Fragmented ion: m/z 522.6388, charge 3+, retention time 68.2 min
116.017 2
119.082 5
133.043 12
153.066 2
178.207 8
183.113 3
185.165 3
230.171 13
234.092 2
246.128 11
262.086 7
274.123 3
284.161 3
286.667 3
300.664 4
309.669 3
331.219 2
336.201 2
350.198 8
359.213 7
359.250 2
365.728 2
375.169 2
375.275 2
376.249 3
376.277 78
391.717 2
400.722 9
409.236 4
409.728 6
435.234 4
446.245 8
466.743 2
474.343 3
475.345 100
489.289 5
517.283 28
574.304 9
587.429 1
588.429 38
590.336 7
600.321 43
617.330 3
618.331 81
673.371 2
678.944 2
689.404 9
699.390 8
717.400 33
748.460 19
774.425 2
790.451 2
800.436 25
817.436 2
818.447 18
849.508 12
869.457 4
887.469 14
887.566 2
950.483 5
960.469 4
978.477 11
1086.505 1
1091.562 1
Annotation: 376.277 = y1 +K(+229.16); 475.345 = y2 +V; 588.429 = y3 +L; 748.460 = y4 +C(+57.02); 849.508 = y5 +T; 359.213 = b1 +(+229.16)-E; 446.245 = b2 +S; 517.283 = b3 +A; 618.331 = b4 +T; 717.400 = b5 +V; 818.447 = b6 +T; 978.477 = b7 +C(+57.02); 1091.562 = b8 +L; 359.250 = y1-NH3; 600.321 = b4-H2O; 699.390 = b5-H2O; 800.436 = b6-H2O; 960.469 = b7-H2O; 331.219 = a1; 489.289 = a3; 590.336 = a4; 689.404 = a5; 790.451 = a6; 950.483 = a7; 234.092 = internal-TC(+57.02)-CO; 246.128 = internal-C(+57.02)L-CO; 262.086 = internal-TC(+57.02); 274.123 = internal-C(+57.02)L; 375.169 = internal-TC(+57.02)L; 133.043 = immonium C(cam); 230.171 = tag ion
First choice: (+229.16)-ESATVTC(+57.02)LVK(+229.16) - 99%
Modified residues: a TMT 6/10/11-plex tag on the N-terminus, carbamidomethylation on C7 and a TMT 6/10/11-plex tag on K10; Formula: C62[13C]8H122N14[15N]2O21S; Calculated monoisotopic mass: 1564.8900 Da; Cleavages seen: 9 of 9; Protein match: Ig-like domain-containing protein (A0ABI7X151); Position in protein: 7-16; Species: Felis catus; Neutral mass: 1564.895 Da; Order taken from the database: none

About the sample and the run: Taxonomy: Felis catus. Protease: trypsin. Mass spectrometer used: Orbitrap Fusion Lumos.